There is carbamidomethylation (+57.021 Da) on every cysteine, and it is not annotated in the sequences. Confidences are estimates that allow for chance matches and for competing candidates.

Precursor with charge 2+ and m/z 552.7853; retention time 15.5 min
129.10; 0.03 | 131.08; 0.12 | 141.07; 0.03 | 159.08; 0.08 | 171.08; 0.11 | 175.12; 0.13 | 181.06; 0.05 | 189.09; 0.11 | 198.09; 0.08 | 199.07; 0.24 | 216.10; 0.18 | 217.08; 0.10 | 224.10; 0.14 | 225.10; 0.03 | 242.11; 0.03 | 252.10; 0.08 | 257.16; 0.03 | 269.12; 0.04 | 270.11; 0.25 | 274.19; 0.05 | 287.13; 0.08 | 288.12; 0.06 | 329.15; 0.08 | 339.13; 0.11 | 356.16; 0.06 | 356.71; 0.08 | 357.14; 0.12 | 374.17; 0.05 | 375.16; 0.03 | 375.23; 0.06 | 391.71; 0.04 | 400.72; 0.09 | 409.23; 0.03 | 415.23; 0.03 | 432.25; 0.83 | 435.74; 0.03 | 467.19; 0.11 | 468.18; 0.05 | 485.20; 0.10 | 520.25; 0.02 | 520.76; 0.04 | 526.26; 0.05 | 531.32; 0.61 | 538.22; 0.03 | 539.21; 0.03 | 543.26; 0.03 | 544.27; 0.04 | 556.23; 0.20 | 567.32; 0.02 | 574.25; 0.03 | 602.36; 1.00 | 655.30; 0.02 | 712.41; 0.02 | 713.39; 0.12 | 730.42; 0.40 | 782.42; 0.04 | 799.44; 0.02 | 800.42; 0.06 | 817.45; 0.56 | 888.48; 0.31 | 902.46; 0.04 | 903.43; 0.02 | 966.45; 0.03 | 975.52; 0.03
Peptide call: ESASQAVGTVR (0.99)
Matched intensity: 83%; From protein: Regulator of nonsense transcripts 1 (smg-2, O76512); Location: 294-304; Organism: Caenorhabditis elegans; Residues whose order the peaks leave open: none
Fragment matches:
131.08 → int(SA-CO)
141.07 → int(SA-H2O)
159.08 → int(SA)
175.12 → y1
189.09 → a2
198.09 → int(SQ-H2O)
199.07 → b2-H2O
216.10 → int(SQ)
217.08 → b2
257.16 → y2-NH3
269.12 → int(ASQ-H2O)
270.11 → b3-H2O
274.19 → y2
287.13 → int(ASQ)
288.12 → b3
356.71 → y7-H2O^2+
357.14 → b4-H2O
374.17 → int(SASQ)
375.16 → b4
375.23 → y3
400.72 → y8-NH3^2+
409.23 → y8^2+
415.23 → y4-NH3
432.25 → y4
435.74 → y9-H2O^2+
485.20 → b5-H2O
531.32 → y5
544.27 → parent-NH3^2+
556.23 → b6-H2O
574.25 → b6
602.36 → y6
655.30 → b7-H2O
712.41 → y7-H2O
713.39 → y7-NH3
730.42 → y7
799.44 → y8-H2O
800.42 → y8-NH3
817.45 → y8
888.48 → y9
975.52 → y10

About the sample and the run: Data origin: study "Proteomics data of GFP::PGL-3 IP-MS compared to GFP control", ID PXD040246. Origin (species): Caenorhabditis elegans. The sample: material: embryos; treatment: heat stress (26 °C); extract: GFP-Trap immunoprecipitation. Proteins were subjected to digestion with trypsin. Measured on Orbitrap Exploris 480 (HCD).